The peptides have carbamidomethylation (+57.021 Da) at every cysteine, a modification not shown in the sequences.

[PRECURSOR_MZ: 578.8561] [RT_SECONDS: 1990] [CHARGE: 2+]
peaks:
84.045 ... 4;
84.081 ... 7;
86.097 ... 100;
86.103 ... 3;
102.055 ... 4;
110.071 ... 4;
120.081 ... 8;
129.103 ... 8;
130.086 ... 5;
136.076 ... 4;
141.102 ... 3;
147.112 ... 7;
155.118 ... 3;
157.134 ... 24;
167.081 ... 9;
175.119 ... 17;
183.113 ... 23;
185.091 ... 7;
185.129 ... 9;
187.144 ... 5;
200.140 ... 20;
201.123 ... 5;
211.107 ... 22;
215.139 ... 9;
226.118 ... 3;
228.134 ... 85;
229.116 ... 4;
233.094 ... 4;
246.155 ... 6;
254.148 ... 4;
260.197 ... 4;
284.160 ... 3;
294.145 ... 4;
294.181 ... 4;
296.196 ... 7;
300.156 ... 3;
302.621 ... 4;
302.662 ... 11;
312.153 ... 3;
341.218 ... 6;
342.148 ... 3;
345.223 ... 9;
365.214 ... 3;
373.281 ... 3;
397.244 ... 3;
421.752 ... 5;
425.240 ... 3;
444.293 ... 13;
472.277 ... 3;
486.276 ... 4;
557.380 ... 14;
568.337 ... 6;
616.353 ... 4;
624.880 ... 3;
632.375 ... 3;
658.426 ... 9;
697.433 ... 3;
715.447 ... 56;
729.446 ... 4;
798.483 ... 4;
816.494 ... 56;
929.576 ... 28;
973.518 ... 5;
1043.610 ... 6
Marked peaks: 86.097 Imm-L/I, 175.119 y1, 187.144 internal-LT-CO, 200.140 a2, 211.107 b2-NH3, 215.139 internal-LT, 228.134 b2, 246.155 y2, 341.218 b3, 345.223 y3, 425.240 b4-NH3, 444.293 y4, 557.380 y5, 658.426 y6, 697.433 y7-H2O, 715.447 y7, 798.483 y8-H2O, 816.494 y8, 929.576 y9, 1043.610 y10
Rank 1: LNLTGTLVVAR
Confidence: firm
Calculated mass: 1155.6976 Da; Precursor error: +0.1 ppm; Intensity explained: 66%; Bond coverage: 10 of 10; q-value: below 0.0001; Protein: fumarate hydratase (EmuJ_000256500, A0A087W2H9); Location: 406-416; Organism: Echinococcus multilocularis; Neutral mass: 1155.698 Da; Residues whose order the peaks leave open: none

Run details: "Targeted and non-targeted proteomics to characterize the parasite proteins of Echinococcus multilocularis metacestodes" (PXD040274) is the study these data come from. The sample was prepared from Echinococcus multilocularis. Sample details: material: metacestode vesicle tissue; method: nanoLC C18, Q Exactive, data-dependent label-free. The peptides result from digestion with trypsin. MS2 fragmentation method: HCD.